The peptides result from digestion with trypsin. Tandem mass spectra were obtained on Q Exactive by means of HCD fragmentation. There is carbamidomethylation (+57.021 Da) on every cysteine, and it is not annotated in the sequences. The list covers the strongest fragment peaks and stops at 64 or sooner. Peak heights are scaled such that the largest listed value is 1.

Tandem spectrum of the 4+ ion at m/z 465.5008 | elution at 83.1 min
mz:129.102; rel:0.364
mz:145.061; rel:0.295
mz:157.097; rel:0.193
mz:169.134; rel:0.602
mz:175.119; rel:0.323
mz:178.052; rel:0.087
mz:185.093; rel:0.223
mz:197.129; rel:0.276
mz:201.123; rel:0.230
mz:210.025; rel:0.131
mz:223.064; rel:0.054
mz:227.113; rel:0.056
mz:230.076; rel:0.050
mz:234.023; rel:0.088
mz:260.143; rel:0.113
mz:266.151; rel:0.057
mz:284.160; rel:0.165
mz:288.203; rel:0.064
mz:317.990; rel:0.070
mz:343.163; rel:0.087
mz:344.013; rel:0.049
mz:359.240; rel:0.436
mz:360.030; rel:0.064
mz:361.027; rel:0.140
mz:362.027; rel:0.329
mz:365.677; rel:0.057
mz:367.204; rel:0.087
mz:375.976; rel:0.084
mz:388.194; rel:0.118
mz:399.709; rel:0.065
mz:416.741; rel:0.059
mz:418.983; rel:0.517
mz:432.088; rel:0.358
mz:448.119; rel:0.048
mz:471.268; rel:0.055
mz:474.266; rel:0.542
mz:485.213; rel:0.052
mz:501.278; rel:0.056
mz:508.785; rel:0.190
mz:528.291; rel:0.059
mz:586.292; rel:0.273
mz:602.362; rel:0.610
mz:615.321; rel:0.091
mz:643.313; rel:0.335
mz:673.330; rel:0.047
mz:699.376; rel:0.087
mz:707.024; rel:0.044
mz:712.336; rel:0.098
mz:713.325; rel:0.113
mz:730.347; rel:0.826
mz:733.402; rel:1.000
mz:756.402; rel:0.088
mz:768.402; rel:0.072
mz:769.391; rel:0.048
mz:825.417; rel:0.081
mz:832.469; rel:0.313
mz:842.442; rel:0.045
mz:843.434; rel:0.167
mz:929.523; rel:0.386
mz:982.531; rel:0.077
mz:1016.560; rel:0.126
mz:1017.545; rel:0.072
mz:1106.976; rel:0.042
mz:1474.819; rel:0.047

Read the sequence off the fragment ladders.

The precursor has m/z 465.5008 and charge 4+, which gives a neutral mass of 1857.974 Da.

y ions in order from the C-terminus, measured from water plus a proton (19.018):
y1 175.119: +156.101 = R
y2 288.203: +113.084 = L/I
y3 359.240: +71.037 = A
y4 474.266: +115.026 = D
y5 602.362: +128.096 = K
y6 733.402: +131.040 = M
y7 832.469: +99.067 = V
y8 929.523: +97.054 = P
y9 1016.560: +87.037 = S
From the final y ion to the whole peptide (MH+): 842.42 = a gap that this step does not resolve

From the N-terminus, the b series, with one proton (1.007) as its origin:
b2 145.061: +144.054 = a mass that would fit G + S
b4 388.194: +243.133 = a mass that would fit D + K, or R + S
b5 501.278: +113.084 = L/I
b6 615.321: +114.043 = N
b7 730.347: +115.026 = D
b8 843.434: +113.087 = L/I

From these steps alone: {144.054}{243.133}LNDLSPVMKDALR. Mass does not tell L from I, so L stands for either.

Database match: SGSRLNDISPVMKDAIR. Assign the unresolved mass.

Gap 144.054 -> SG (144.053)
Gap 243.133 -> SR (243.133)
Its calculated mass is 1857.973 Da, and the precursor gives 1857.974.

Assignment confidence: very strong
Fragment annotation: b2 (145.061), int(SP-CO) (157.097), int(PV-CO) (169.134), y1 (175.119), int(SP) (185.093), int(PV) (197.129), int(IS) (201.123), int(ND) (230.076), int(MK) (260.143), int(SPV-H2O) (266.151), int(SPV) (284.160), y2 (288.203), int(LND) (343.163), y3 (359.240), b7^2+ (365.677), y6^2+ (367.204), b4 (388.194), y7^2+ (416.741), int(SRLN) (471.268), y4 (474.266), b5 (501.278), y9^2+ (508.785), y5 (602.362), b6 (615.321), b7-H2O (712.336), b7-NH3 (713.325), b7 (730.347), y6 (733.402), b8-H2O (825.417), y7 (832.469), b8 (843.434), y8 (929.523), y9 (1016.560)